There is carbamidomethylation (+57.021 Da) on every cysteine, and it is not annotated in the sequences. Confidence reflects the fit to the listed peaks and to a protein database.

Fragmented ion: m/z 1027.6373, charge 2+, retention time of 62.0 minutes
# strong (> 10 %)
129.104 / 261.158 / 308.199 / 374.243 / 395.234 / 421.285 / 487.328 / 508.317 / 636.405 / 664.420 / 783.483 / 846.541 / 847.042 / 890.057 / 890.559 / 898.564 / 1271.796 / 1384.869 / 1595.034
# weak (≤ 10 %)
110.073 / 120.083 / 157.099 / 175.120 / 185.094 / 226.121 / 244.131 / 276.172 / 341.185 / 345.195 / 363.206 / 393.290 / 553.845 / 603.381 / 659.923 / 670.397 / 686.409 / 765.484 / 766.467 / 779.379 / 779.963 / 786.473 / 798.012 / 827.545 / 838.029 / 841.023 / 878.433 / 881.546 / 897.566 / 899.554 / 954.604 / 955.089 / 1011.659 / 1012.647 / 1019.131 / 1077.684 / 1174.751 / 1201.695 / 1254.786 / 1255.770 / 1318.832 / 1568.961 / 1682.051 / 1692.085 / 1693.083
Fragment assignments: 261.158: y2 +NK, 374.243: y3 +L, 487.328: y4 +I, 827.545: y7 +LQV, 1077.684: y9 +HL, 1174.751: y10 +P, 1271.796: y11 +P, 636.405: y11^2, 1384.869: y12 +L, 1595.034: y14 +PI, 798.012: y14^2, 1692.085: y15 +P, 846.541: y15^2, 890.057: y16^2 +S, 276.172: b2 +FK, 363.206: b3 +S, 670.397: b6 +PPI, 783.483: b7 +L, 841.023: b15^2, 897.566: b16^2 +L, 129.104: y1-H2O, 244.131: y2-NH3, 838.029: y15-NH3^2, 881.546: y16-NH3^2, 345.195: b3-H2O, 765.484: b7-H2O, 766.467: b7-NH3, 1019.131: precursor-NH3^2, 157.099: SP-CO internal, 185.094: SP internal, 308.199: PPI internal, 395.234: SPPI internal, 421.285: PPIL internal, 686.409: PPHLLQ internal, 110.073: imm(H), 120.083: imm(F), 847.042: y15^2+i, 890.559: y16^2+i, 1693.083: y15+i
ID: FKSPPILPPHLLQVILNK [very high]
Chemical formula: C100H164N24O22
Calculated mass: 2053.2452 Da
Explained intensity: 78%
Species: Homo sapiens
Neutral mass: 2053.260 Da
Order not shown by the fragments: F1-K2, P5-I6, H10-L11, L12-V14, N17-K18

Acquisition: Source species: Homo sapiens. The digesting enzyme was trypsin. How were the ions fragmented? By HCD.